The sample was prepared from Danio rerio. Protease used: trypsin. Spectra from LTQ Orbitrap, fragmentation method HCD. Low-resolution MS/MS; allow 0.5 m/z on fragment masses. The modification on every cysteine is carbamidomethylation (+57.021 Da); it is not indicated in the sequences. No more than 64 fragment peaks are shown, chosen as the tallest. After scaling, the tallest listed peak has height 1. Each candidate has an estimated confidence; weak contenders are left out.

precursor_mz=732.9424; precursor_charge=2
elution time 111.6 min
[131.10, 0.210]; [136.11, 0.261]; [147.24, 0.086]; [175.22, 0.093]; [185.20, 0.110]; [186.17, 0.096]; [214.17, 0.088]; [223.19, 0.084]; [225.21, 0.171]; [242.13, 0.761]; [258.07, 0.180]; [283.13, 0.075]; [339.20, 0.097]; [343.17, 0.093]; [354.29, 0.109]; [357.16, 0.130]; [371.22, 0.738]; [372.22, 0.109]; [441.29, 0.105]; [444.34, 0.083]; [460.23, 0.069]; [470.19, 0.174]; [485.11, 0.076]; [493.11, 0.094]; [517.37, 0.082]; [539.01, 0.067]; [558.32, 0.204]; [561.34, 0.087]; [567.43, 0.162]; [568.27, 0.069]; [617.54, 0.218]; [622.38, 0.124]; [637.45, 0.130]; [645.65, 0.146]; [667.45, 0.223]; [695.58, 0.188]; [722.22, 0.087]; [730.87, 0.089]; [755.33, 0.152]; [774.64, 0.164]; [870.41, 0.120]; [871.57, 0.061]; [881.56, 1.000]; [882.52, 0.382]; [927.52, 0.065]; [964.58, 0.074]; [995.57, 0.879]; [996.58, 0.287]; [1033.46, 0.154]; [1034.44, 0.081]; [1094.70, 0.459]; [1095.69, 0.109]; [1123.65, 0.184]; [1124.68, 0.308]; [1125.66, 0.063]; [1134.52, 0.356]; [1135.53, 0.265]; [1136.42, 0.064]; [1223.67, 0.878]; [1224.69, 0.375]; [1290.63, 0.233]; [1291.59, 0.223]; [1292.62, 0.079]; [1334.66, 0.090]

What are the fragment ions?
a(2) (214.17) | b(2)-NH3 (225.21) | b(2) (242.13) | a(3) (343.17) | b(3) (371.22) | b(3) iso1 (372.22) | y(8)++ (441.29) | y(4) (444.34) | b(4) (470.19) | y(5) (558.32) | y(8) (881.56) | y(8) iso1 (882.52) | y(9) (995.57) | y(9) iso1 (996.58) | y(10) (1094.70) | y(10) iso1 (1095.69) | y(11) (1223.67) | y(11) iso1 (1224.69)

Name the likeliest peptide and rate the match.
IQEVNPLLNALIK
Chance of being right: 99%